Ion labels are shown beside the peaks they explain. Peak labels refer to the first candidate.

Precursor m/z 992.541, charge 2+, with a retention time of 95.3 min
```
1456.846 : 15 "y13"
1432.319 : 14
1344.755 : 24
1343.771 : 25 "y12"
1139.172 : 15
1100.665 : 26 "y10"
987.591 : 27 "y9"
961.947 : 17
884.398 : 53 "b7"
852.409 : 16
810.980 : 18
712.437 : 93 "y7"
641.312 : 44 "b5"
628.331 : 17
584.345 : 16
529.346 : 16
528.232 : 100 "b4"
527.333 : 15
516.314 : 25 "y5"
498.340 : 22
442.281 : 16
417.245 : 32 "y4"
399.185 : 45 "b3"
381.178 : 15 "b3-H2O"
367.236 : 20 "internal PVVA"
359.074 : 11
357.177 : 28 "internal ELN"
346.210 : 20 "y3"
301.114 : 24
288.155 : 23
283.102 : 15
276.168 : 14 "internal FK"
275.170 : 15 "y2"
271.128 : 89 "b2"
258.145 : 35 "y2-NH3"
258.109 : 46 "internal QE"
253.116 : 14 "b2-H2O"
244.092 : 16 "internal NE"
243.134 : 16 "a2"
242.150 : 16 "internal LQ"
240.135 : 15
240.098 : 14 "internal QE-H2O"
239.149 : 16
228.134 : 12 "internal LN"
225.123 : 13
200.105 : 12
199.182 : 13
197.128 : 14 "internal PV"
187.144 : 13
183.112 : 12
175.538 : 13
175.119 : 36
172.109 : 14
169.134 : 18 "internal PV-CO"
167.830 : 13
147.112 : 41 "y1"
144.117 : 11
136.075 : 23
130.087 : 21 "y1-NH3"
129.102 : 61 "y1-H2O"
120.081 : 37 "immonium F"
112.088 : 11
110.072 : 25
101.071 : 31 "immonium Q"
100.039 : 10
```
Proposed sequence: [Formyl]-ELQELNELFKPVVAAQK
Match probability: 90%
Alternatives: n/a
Formula: C90H146N22O28; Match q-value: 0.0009; Protein match: Zinc finger CCCH domain-containing protein 15 (ZC3H15, Q8WU90); Residues: 77-93; Observed mass: 1983.067 Da

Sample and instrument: Species sampled: Homo sapiens. The sample: strain: VCaP; material: prostate cancer cell line. Protease used: trypsin. The measurements used Q Exactive Plus as the mass spectrometer and HCD for fragmentation.